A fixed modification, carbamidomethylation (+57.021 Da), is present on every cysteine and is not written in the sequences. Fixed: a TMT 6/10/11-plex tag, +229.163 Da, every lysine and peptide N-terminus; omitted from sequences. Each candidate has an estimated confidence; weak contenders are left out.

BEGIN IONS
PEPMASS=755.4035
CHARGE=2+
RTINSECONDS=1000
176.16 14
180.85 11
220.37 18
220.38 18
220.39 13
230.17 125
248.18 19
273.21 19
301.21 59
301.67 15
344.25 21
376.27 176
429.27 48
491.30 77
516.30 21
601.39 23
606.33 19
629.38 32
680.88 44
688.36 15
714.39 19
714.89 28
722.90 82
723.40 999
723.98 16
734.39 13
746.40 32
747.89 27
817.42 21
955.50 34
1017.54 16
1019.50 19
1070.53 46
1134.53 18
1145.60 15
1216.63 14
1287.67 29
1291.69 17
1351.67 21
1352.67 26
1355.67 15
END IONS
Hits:
1. AQSLM[Oxidation]QDDK: 99%
Mods: oxidation on M5; Elemental formula: C57[13C]8H110N14[15N]2O22S; Theoretical neutral mass: 1508.7910 Da; Share of listed intensity explained: 79%; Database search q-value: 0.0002; Protein's organism: Oceanidesulfovibrio marinus; Order not shown by the fragments: none
Matched peaks:
y1	376.27
y2	491.30
y3	606.33
y4	734.39
b1	301.21
b2	429.27
b3	516.30
b4	629.38
b7	1019.50
b8	1134.53
y5-CH4SO	817.42
y7-CH4SO	1017.54
y8-CH4SO	1145.60
b7-CH4SO	955.50
b8-CH4SO	1070.53
a1	273.21
a4	601.39
p-CH4SO²⁺	723.40
p-H2O²⁺	746.40
intact tag	230.17

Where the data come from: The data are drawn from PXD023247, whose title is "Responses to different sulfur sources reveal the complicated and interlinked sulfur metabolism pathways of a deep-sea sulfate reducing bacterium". The sample derives from Oceanidesulfovibrio marinus. Sample details: run type: fraction series; strain: CS1; material: cells. Protein digestion was performed with trypsin. Instrument: Q Exactive Plus (fragmentation by HCD).